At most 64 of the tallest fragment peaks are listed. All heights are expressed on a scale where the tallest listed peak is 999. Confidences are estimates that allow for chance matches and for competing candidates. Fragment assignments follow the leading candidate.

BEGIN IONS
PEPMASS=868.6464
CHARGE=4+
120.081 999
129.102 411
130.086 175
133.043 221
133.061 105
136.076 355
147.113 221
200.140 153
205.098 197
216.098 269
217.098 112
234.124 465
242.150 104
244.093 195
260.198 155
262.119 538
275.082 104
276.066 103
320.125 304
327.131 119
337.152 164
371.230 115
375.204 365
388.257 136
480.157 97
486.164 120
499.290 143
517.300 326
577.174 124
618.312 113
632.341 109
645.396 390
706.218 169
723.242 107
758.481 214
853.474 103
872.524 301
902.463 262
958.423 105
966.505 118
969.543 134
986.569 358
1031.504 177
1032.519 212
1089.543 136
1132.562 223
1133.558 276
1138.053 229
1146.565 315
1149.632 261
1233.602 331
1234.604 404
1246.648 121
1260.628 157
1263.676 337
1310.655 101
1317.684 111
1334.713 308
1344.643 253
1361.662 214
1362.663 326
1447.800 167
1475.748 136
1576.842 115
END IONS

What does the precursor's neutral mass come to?
Using (m/z − 1.00728) × 4, the mass is 3470.556 Da.

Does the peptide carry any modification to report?
Yes. To report: carbamidomethylation on C4.

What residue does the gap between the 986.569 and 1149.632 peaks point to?
Between the peaks lies a gap of 163.063, matching tyrosine (Y), for which the residue mass is 163.063.

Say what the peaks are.
147.113 = y1+, 260.198 = y2+, 388.257 = y3+, 517.300 = y4+, 645.396 = y5+, 758.481 = y6+, 872.524 = y7+, 986.569 = y8+, 1149.632 = y9+, 1263.676 = y10+, 632.341 = y10++, 1334.713 = y11+, 1447.800 = y12+, 1576.842 = y13+, 1089.543 = y18++, 1146.565 = y19++, 1310.655 = y22++, 205.098 = b2+, 320.125 = b3+, 480.157 = b4+, 723.242 = b6+, 129.102 = y1-H2O+, 130.086 = y1-NH3+, 371.230 = y3-NH3+, 499.290 = y4-H2O+, 969.543 = y8-NH3+, 1246.648 = y10-NH3+, 1317.684 = y11-NH3+, 1138.053 = y19-NH3++, 577.174 = b5-NH3+, 706.218 = b6-NH3+, 216.098 = int. TN, 242.150 = int. QL, 244.093 = int. NE, 275.082 = int. C[Carbamidomethyl]N, 276.066 = int. DC[Carbamidomethyl], 120.081 = F immonium, 133.043 = C(cam) immonium, 136.076 = Y immonium

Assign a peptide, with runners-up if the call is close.
FGDC[Carbamidomethyl]NEETNLNDDQDKELANYNNLKEQLK
Assignment confidence: 99%
Lower-ranked matches: -

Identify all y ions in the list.
y1, y2, y3, y4, y5, y6, y7, y8, y9, y10, y11, y12, y13, y18, y19 and y22.